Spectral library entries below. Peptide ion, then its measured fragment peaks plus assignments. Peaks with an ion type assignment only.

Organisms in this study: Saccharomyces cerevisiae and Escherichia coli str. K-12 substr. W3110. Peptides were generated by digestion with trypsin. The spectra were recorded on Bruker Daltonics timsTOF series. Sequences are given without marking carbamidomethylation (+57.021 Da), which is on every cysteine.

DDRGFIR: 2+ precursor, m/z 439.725
324.7003  51.3 = y5^2 / 373.2104  11.4 = y6-18^2 /
387.1617  23.7 = b3 / 416.1849  18.0 = a4 /
435.2742  17.7 = y3 / 444.1875  17.2 = b4 /
492.2910  100.0 = y4 / 563.2563  98.3 = a5 /
591.2534  24.7 = b5 / 631.3549  22.4 = y5-17 /
704.3352  37.3 = b6 / 746.3939  14.7 = y6-17
Match confidence: high